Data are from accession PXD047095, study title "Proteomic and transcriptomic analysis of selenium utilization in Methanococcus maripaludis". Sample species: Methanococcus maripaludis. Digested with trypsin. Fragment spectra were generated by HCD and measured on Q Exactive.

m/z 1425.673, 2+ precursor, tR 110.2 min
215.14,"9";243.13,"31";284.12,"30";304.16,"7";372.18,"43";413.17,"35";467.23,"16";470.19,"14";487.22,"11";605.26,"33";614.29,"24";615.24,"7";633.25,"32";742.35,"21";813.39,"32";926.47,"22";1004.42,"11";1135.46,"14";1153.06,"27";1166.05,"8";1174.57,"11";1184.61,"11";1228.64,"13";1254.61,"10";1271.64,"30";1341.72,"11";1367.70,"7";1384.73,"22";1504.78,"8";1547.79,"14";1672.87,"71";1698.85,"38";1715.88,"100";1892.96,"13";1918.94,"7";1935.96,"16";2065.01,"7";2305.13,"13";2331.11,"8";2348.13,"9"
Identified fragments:
mz,ion
1715.88,y14
372.18,b3
1698.85,y14-NH3
413.17,internal-PGEE
633.25,internal-PGEEGY
813.39,y6
243.13,b2
1271.64,y10
284.12,internal-PGE
614.29,y4
926.47,y7
1384.73,y11
742.35,y5
1935.96,y16
467.23,y3
1547.79,y12
1135.46,b10
470.19,internal-PGEEG
1184.61,y9
1174.57,y20++
1254.61,y10-NH3
215.14,a2
2348.13,y20
1166.05,y20-NH3++
2331.11,y20-NH3
304.16,y2
1918.94,y16-NH3
2065.01,y17
1367.70,y11-NH3
Best match: LEEMPGEEGYPAYLSSK[+43.0058]LAQFYER (fairly confident)
Formula: C128H188N30O42S
Intensity explained: 74%
Backbone bonds with an ion: 16 of 23
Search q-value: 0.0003
Protein's organism: Methanococcus maripaludis
Measured neutral mass: 2849.331 Da
Order not shown by the fragments: L1-E2, P5-E7, G9-Y10, P11-A12, S16-K17, E23-R24